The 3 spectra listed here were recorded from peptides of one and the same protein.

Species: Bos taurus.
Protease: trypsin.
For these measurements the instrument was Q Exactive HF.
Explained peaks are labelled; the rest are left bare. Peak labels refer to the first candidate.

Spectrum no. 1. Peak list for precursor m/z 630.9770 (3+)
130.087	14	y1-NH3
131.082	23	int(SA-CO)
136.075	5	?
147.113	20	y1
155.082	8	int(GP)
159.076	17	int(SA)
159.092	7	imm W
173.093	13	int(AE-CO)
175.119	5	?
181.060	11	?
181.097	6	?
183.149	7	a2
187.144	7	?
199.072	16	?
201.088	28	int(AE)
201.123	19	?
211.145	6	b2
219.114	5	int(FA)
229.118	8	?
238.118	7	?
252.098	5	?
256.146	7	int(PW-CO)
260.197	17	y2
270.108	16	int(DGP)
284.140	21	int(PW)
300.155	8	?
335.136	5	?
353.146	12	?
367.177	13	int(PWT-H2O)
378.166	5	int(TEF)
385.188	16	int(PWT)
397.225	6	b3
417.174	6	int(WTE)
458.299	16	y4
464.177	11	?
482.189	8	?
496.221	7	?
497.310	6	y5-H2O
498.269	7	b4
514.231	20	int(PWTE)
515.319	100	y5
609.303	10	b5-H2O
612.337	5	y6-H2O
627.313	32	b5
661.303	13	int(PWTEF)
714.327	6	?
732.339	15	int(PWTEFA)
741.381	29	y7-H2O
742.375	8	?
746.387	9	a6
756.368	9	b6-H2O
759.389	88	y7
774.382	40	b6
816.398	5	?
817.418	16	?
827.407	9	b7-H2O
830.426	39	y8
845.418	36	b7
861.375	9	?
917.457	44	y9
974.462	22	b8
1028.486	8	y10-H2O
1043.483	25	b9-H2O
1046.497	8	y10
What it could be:
1. LPWTEFAESAEDGPTIK (0.98)

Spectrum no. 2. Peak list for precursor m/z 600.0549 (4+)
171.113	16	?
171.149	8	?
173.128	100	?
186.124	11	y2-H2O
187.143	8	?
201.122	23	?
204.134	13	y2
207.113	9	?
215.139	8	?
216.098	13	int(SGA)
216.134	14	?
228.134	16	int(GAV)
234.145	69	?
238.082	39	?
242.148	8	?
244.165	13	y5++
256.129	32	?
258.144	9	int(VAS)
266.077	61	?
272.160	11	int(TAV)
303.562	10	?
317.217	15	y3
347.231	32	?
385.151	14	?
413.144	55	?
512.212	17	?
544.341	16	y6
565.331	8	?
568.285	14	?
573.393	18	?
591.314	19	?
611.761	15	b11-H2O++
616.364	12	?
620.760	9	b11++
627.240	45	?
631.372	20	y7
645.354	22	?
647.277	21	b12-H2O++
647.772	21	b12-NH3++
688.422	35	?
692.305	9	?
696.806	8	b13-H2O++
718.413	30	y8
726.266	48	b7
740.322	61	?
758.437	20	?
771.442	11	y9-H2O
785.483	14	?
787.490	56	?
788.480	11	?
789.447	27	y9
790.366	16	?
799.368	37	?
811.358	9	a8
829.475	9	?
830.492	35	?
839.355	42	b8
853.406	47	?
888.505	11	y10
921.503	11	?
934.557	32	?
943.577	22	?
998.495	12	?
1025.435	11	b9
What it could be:
1. DSDHGDVLWNTAVVVASSGAVLGK (0.99)

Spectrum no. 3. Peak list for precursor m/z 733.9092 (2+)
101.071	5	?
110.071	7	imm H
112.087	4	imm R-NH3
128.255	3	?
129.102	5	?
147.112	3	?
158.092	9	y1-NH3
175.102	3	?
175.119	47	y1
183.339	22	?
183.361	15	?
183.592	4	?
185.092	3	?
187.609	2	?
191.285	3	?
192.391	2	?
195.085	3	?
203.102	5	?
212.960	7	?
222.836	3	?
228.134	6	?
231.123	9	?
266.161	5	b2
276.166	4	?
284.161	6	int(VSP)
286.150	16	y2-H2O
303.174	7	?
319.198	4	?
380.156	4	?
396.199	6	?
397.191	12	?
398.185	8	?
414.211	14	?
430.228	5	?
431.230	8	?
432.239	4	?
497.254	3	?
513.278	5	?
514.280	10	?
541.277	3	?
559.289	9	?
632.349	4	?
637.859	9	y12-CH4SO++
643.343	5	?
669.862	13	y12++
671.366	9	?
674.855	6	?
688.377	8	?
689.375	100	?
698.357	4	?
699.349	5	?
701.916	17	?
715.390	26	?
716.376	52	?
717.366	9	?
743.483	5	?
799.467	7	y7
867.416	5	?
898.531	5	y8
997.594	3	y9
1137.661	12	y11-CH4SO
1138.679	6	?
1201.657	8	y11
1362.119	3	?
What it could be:
1. KHGM[Oxidation]VVVSPVLER (0.99)

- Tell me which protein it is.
  Beta-ureidopropionase 1 (UPB1, A0A3Q1MFR9).

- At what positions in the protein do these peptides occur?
  LPWTEFAESAEDGPTIK (133-149), KHGMVVVSPVLER (157-169), DSDHGDVLWNTAVVVASSGAVLGK (170-193).

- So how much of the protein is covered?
  They cover 12% of the protein, 54 of its 435 residues.